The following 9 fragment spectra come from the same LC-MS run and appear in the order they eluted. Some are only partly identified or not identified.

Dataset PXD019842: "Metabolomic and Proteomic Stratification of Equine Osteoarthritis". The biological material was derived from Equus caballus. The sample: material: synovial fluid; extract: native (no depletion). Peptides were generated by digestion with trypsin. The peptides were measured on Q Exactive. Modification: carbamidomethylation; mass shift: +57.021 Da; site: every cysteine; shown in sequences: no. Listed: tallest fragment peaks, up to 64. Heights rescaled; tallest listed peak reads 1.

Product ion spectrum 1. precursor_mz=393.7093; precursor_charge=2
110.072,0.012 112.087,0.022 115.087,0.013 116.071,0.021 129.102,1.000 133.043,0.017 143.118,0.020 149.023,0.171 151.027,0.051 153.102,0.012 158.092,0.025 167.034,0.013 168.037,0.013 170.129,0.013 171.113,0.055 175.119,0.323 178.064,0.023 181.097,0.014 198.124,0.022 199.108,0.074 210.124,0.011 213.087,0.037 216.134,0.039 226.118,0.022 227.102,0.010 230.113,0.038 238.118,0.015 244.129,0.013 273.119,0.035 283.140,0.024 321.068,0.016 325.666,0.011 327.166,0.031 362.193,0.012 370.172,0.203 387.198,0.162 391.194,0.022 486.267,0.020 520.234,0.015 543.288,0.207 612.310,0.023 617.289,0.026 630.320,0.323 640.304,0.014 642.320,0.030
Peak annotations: 175.119 is y1, 543.288 is y5, 216.134 is a2, 158.092 is y1-NH3, 612.310 is b6, 112.087 is R-NH3 immonium, 226.118 is b2-H2O, 640.304 is y6-H2O, 244.129 is b2, 227.102 is b2-NH3
ID: KDSPSPR - 55% / something unlisted - 45%

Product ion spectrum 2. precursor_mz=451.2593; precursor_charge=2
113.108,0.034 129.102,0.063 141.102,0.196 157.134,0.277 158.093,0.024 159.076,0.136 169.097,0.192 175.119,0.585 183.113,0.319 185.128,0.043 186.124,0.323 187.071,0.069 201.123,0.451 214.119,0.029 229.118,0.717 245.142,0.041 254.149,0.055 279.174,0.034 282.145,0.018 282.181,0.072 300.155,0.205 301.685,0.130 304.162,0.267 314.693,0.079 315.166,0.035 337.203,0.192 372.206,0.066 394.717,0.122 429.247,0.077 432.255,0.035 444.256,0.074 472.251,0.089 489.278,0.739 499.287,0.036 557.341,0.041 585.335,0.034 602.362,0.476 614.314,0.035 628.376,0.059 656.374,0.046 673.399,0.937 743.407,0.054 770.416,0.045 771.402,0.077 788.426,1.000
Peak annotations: 788.426 is y7, 673.399 is y6, 229.118 is b2, 175.119 is y1, 602.362 is y5, 201.123 is a2, 304.162 is y2, 300.155 is b3, 337.203 is y6++, 159.076 is DA-CO internal, 301.685 is y5++, 394.717 is y7++, 771.402 is y7-NH3, 187.071 is DA internal, 656.374 is y6-NH3, 770.416 is y7-H2O, 499.287 is b5, 315.166 is DAK internal, 585.335 is y5-NH3, 158.093 is y1-NH3, 282.145 is b3-H2O
ID: LDAKAVER - 99%
Chemical formula: C38H68N12O13
Explained intensity: 65%

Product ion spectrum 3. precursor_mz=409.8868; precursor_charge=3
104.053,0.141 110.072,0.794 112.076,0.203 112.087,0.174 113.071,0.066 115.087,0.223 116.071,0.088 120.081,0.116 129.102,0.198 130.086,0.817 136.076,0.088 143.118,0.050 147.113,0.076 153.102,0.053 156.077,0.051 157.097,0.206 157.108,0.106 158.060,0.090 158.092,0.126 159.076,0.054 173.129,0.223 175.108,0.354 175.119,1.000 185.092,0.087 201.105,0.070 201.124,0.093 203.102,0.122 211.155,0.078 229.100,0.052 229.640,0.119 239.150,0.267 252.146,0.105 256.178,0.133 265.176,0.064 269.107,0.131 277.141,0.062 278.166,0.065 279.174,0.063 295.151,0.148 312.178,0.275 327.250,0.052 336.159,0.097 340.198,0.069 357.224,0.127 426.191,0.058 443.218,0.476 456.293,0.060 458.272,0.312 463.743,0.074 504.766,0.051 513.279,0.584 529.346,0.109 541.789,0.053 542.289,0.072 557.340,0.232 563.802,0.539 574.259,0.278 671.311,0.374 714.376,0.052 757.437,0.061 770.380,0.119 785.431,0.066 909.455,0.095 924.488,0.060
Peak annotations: 175.119 is y1, 110.072 is H immonium, 513.279 is y8++, 563.802 is y9++, 443.218 is y3, 671.311 is y5, 175.108 is a2, 458.272 is b4, 574.259 is y4, 312.178 is y2, 557.340 is b5, 173.129 is TV-CO internal, 112.087 is R-NH3 immonium, 295.151 is y2-NH3, 104.053 is M immonium, 256.178 is VR internal, 269.107 is MH internal, 357.224 is TVR internal, 158.092 is y1-NH3, 203.102 is b2, 229.640 is b4++, 770.380 is y6, 529.346 is a5, 157.108 is y1-H2O, 336.159 is y5++, 909.455 is y7-NH3, 201.124 is TV internal, 185.092 is b2-H2O, 463.743 is y7++, 201.105 is PM-CO internal, 785.431 is b7, 279.174 is b5++, 757.437 is a7, 456.293 is TVRV internal, 426.191 is y3-NH3, 229.100 is PM internal, 504.766 is y8-NH3++
ID: TTVRVPMMHR - 99%
Chemical formula: C51H90N18O13S2
Explained intensity: 70%

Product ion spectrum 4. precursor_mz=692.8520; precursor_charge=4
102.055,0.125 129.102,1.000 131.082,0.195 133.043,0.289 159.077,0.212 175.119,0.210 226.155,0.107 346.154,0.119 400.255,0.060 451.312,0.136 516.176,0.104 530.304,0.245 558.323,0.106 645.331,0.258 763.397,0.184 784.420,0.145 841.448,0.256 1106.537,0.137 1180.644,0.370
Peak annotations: 1180.644 is y10, 133.043 is C(cam) immonium, 645.331 is y5, 841.448 is y7, 530.304 is y4, 159.077 is b2, 175.119 is y1, 131.082 is a2, 763.397 is y13++, 784.420 is b8, 102.055 is E immonium, 346.154 is CGK internal, 226.155 is KP internal, 558.323 is b6, 516.176 is PECE internal, 400.255 is GTKL internal
ID: ASGTKLPECEAVCGKPKNPVDQVQR - 90%
Chemical formula: C115H194N36O39S2
Explained intensity: 70%
Species: Equus caballus

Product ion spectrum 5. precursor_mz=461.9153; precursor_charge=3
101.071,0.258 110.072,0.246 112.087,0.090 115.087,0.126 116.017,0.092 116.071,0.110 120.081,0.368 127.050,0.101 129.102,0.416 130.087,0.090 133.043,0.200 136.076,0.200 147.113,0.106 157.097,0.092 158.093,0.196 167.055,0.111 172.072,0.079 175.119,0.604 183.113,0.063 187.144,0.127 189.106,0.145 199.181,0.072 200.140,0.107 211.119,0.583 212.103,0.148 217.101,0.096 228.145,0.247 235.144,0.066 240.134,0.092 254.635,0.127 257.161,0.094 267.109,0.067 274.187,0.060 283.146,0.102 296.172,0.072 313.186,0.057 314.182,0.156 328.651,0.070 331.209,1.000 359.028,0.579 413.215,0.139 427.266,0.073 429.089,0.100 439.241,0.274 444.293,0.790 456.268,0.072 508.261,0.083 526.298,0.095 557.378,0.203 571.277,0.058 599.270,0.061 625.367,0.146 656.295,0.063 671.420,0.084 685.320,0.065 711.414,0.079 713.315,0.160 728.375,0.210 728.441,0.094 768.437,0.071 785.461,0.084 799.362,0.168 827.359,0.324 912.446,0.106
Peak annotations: 331.209 is y3, 444.293 is y4, 175.119 is y1, 211.119 is b2-NH3, 129.102 is GV-CO internal, 827.359 is b8, 439.241 is b4, 228.145 is b2, 557.378 is y5, 133.043 is C(cam) immonium, 158.093 is y1-NH3, 799.362 is a8, 713.315 is b7, 314.182 is y3-NH3, 212.103 is PN internal, 257.161 is y2-NH3, 728.441 is y7, 157.097 is GV internal, 112.087 is R-NH3 immonium, 785.461 is y8, 671.420 is y6, 172.072 is GN internal, 711.414 is y7-NH3, 427.266 is y4-NH3, 768.437 is y8-NH3, 328.651 is b6++, 685.320 is a7, 656.295 is b6, 599.270 is b5, 274.187 is y2, 571.277 is a5
ID: ARPNCGGNLLGVR - 99%
Chemical formula: C56H98N22O17S
Explained intensity: 60%
Species: Equus caballus

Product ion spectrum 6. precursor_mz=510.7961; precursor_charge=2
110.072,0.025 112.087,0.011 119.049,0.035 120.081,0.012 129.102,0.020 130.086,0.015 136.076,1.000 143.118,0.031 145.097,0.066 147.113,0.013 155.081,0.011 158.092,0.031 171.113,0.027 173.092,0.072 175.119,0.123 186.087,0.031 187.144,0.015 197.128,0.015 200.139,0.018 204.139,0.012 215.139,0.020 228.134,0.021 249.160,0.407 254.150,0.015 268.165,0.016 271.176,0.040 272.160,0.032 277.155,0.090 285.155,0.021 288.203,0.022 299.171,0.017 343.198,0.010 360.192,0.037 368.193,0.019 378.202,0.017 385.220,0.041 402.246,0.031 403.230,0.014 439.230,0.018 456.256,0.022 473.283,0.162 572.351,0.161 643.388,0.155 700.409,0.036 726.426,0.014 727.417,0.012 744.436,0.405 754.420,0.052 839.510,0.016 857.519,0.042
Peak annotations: 136.076 is Y immonium, 249.160 is a2, 744.436 is y7, 473.283 is y4, 572.351 is y5, 643.388 is y6, 175.119 is y1, 277.155 is b2, 173.092 is TA internal, 145.097 is TA-CO internal, 857.519 is y8, 385.220 is y3-NH3, 271.176 is y2-NH3, 360.192 is b3-H2O, 272.160 is TAV internal, 186.087 is AN internal, 158.092 is y1-NH3, 402.246 is y3, 143.118 is AV-CO internal, 171.113 is AV internal, 288.203 is y2, 456.256 is y4-NH3, 285.155 is VAN internal, 228.134 is NL internal, 215.139 is LT internal, 200.139 is NL-CO internal, 378.202 is b3, 299.171 is ANL internal, 839.510 is y8-H2O, 187.144 is LT-CO internal, 197.128 is LT-H2O internal, 254.150 is TAV-H2O internal, 726.426 is y7-H2O, 155.081 is TA-H2O internal, 112.087 is R-NH3 immonium, 343.198 is TAVA internal
ID: YLTAVANLR - 99%
Chemical formula: C46H77N13O13
Explained intensity: 92%

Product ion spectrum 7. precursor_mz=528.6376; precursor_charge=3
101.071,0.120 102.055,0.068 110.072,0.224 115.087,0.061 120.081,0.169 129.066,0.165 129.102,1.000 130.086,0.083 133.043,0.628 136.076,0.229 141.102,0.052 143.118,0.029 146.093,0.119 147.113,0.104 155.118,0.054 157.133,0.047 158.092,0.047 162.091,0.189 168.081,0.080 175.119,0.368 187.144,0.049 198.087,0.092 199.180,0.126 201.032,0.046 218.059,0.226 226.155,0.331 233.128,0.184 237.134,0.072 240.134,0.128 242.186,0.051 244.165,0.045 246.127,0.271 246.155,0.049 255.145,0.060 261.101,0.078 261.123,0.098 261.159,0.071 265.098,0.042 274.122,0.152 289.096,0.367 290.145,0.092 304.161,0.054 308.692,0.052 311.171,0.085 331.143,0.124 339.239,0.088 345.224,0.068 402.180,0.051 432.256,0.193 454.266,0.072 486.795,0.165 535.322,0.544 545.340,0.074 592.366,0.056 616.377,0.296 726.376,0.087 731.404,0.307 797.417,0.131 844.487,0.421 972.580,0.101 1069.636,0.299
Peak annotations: 133.043 is C(cam) immonium, 535.322 is y9++, 844.487 is y7, 175.119 is y1, 289.096 is b3, 731.404 is y6, 1069.636 is y9, 616.377 is y5, 432.256 is y3, 129.066 is b2, 486.795 is y8++, 331.143 is GCL internal, 101.071 is a2, 972.580 is y8, 339.239 is IPK internal, 261.101 is a3, 545.340 is y4, 454.266 is PKLD internal, 102.055 is E immonium, 304.161 is y2, 308.692 is y5++, 402.180 is b4, 158.092 is y1-NH3
ID: AGCLIPKLDALKER - 99%
Chemical formula: C69H122N20O20S
Explained intensity: 48%
Species: Equus caballus

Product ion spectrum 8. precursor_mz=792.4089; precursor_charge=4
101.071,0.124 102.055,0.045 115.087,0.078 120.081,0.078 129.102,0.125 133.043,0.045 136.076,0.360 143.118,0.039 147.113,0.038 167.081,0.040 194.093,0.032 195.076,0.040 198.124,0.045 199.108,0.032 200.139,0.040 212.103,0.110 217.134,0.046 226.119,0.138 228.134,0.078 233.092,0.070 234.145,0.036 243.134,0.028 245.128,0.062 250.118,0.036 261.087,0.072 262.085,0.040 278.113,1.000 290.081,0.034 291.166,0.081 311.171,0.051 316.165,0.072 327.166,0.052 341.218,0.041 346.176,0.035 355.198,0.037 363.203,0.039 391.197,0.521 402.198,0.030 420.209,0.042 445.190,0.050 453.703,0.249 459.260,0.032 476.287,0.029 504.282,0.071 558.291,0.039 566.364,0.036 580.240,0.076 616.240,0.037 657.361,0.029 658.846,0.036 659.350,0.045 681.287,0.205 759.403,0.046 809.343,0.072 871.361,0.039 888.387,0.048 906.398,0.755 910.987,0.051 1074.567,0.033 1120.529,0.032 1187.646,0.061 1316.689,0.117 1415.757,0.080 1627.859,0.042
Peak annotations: 278.113 is b2, 906.398 is y8, 391.197 is b3, 136.076 is Y immonium, 453.703 is y8++, 681.287 is y6, 226.119 is PQ internal, 129.102 is y1-H2O, 101.071 is Q immonium, 291.166 is y3, 120.081 is F immonium, 228.134 is NI internal, 580.240 is y5, 316.165 is PFA internal, 809.343 is y7, 261.087 is b2-NH3, 504.282 is b4, 245.128 is FP internal, 327.166 is PQT internal, 445.190 is y8-NH3++, 888.387 is y8-H2O, 217.134 is FP-CO internal, 759.403 is PEKEKF internal, 198.124 is PQ-CO internal, 133.043 is C(cam) immonium, 102.055 is E immonium, 420.209 is y4, 341.218 is NIL internal, 262.085 is TC internal, 200.139 is NI-CO internal, 558.291 is PFALE internal, 363.203 is a3, 147.113 is y1, 355.198 is PEK internal, 616.240 is PQTCE internal, 234.145 is y2, 250.118 is a2, 290.081 is CE internal, 1074.567 is b18++, 1120.529 is y10, 402.198 is y4-H2O, 476.287 is a4, 657.361 is PFALEV internal, 243.134 is LE internal
ID: YNILPEKEKFPFALEVQTLPQTCEGSK - 99%
Chemical formula: C144H224N34O44S
Explained intensity: 83%
Species: Equus caballus

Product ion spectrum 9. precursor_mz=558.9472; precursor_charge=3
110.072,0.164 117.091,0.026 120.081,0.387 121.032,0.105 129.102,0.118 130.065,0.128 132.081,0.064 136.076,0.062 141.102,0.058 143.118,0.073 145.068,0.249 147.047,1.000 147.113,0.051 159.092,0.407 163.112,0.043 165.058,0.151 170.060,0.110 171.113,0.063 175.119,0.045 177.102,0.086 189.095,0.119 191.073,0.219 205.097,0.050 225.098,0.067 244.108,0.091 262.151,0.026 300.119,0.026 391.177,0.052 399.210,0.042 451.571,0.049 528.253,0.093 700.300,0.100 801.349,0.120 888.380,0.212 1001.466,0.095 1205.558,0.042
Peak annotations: 159.092 is W immonium, 120.081 is F immonium, 888.380 is y8, 110.072 is H immonium, 801.349 is y7, 700.300 is y6, 1001.466 is y9, 528.253 is y4, 143.118 is a2, 171.113 is b2, 391.177 is WGF internal, 175.119 is y1, 399.210 is y3, 1205.558 is y11, 262.151 is y2
ID: LGIWGFLSTGDEHSR - 99%
Chemical formula: C75H111N21O23
Explained intensity: 40%
Species: Equus caballus